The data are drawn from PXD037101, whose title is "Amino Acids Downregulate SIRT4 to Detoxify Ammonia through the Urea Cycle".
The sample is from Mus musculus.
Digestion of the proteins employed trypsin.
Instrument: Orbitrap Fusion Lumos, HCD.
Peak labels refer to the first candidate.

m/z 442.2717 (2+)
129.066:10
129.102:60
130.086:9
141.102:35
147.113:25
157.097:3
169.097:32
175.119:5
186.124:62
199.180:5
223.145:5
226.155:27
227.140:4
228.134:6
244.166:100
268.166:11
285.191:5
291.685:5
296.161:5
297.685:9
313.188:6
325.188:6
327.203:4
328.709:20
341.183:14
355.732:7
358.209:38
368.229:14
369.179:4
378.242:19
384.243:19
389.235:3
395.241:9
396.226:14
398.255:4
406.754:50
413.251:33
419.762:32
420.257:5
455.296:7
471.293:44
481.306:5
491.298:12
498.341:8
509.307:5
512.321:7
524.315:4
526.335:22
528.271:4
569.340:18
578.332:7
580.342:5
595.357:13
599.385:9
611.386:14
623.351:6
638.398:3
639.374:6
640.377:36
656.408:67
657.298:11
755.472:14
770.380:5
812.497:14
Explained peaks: {"244.166": "y2", "656.408": "y5", "129.102": "y1-H2O", "406.754": "y7²⁺", "471.293": "y4", "358.209": "y3", "640.377": "b6", "413.251": "b4", "226.155": "y2-H2O", "147.113": "y1", "526.335": "b5", "328.709": "y5²⁺", "378.242": "y6²⁺", "341.183": "y3-NH3", "396.226": "b4-NH3", "812.497": "y7", "755.472": "y6", "129.066": "b2", "130.086": "y1-NH3", "395.241": "b4-H2O", "498.341": "a5", "455.296": "internal GVK[Carbamidomethyl]I", "512.321": "internal VK[Carbamidomethyl]IN", "228.134": "b3", "325.188": "internal INP", "623.351": "b6-NH3", "285.191": "internal VK[Carbamidomethyl]", "509.307": "b5-NH3", "227.140": "y2-NH3", "157.097": "internal GV"}
Best match: AGVK[Carbamidomethyl]INPK
Confidence in the match: 90%
Calculated monoisotopic mass: 882.5287 Da
Mass error: +0.2 ppm
Matched intensity: 64%
Cleavages seen: 7 of 7
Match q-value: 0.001
Neutral mass: 882.529 Da
Residues whose order the peaks leave open: none